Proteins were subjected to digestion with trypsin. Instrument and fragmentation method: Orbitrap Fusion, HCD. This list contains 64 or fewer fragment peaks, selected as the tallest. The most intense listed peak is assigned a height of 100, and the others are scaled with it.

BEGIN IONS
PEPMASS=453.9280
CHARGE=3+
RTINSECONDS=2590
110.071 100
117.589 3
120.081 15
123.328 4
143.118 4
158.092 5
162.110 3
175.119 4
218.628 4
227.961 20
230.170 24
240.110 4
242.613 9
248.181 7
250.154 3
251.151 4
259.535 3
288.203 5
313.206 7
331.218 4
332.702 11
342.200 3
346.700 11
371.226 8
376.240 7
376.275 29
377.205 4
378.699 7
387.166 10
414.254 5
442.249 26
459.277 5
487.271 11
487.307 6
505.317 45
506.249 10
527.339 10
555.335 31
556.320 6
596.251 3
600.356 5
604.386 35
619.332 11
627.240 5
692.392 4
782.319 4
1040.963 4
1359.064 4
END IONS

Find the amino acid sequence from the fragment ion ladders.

The precursor sits at m/z 453.9280 with charge 3+, so the neutral mass is 1358.762 Da.

y series, read from the C-terminus, beginning at water plus a proton (19.018):
y1 376.275: +357.257 = K(+229.16)
y2 505.317: +129.042 = E
y3 604.386: +99.069 = V
Beyond the last y ion, up to the whole peptide (MH+): 755.38 = an unresolved gap

Here is the b series, read from the N-terminus and starting from a proton (1.007):
b1 377.205: +376.198 = M(+15.99) with the terminal +229.16
b2 506.249: +129.044 = E
b3 619.332: +113.083 = L/I

From b 619.332, y 604.386 and the neutral mass: 137.06 = H

Sequence matched: [TMT6plex]-M[Oxidation]ELHVEK[TMT6plex] (theoretical mass 1358.763 Da). Caveat: nothing in these steps tells L from I.

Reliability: firm
Explained peaks:
m/z 110.071: imm(H)
m/z 505.317: y2
m/z 604.386: y3
m/z 555.335: b3-CH4SO
m/z 376.275: y1
m/z 442.249: b2-CH4SO
m/z 230.170: intact tag
m/z 619.332: b3
m/z 506.249: b2
m/z 371.226: y4++
m/z 378.699: b4++
m/z 487.307: y2-H2O
m/z 692.392: b4-CH4SO
m/z 377.205: b1
m/z 251.151: internal LH